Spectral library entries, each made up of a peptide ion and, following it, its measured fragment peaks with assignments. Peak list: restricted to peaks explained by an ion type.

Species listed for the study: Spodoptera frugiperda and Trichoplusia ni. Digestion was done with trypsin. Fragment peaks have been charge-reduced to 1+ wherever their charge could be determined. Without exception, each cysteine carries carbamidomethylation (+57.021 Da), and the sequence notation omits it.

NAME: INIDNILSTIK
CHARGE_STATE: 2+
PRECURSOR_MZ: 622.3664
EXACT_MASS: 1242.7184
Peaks
129.102 : 31 y1-H2O;
130.086 : 20 y1-NH3;
147.113 : 35 y1;
200.139 : 45 a2;
211.108 : 25 b2-NH3;
228.134 : 100 b2;
260.197 : 12 y2;
341.218 : 16 b3;
343.161 : 30 NID internal;
361.245 : 13 y3;
448.277 : 34 y4;
456.246 : 18 b4;
561.360 : 33 y5;
788.488 : 21 y7;
903.514 : 51 y8;
1016.597 : 31 y9
END
Conf.: 0.99

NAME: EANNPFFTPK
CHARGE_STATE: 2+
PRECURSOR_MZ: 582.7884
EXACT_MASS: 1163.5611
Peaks
120.081 : 32 imm F;
129.102 : 54 y1-H2O;
130.086 : 17 y1-NH3;
147.113 : 36 y1;
173.092 : 44 a2;
183.076 : 43 b2-H2O;
201.084 : 12 b2;
217.133 : 29 PF-CO internal;
226.155 : 23 y2-H2O;
229.093 : 16 NN internal;
244.166 : 99 y2;
245.129 : 35 PF internal;
297.120 : 34 b3-H2O;
345.213 : 47 y3;
392.197 : 29 PFF internal;
474.272 : 13 y4-H2O;
492.282 : 13 y4;
639.350 : 15 y5;
718.392 : 14 y6-H2O;
736.403 : 100 y6
END
Conf.: 0.99

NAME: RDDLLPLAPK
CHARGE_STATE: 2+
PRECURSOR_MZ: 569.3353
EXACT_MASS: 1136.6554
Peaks
129.102 : 30 y1-H2O;
130.086 : 9 y1-NH3;
141.102 : 4 AP-CO internal;
147.113 : 31 y1;
169.097 : 4 AP internal;
183.149 : 5 LP-CO internal;
211.144 : 7 LP internal;
226.155 : 26 y2-H2O;
227.139 : 3 y2-NH3;
244.166 : 100 y2;
272.135 : 4 b2;
282.181 : 6 PLA internal;
315.204 : 14 y3;
370.135 : 3 b3-NH3;
387.162 : 18 b3;
483.219 : 3 b4-NH3;
500.247 : 14 b4;
525.340 : 6 y5;
585.336 : 7 a5;
596.303 : 7 b5-NH3;
613.330 : 59 b5;
710.383 : 13 b6;
795.472 : 30 a7;
806.440 : 3 b7-NH3;
823.467 : 37 b7;
866.509 : 68 a8;
877.478 : 3 b8-NH3;
894.504 : 54 b8;
1137.664 : 17 parent
END
Conf.: 0.99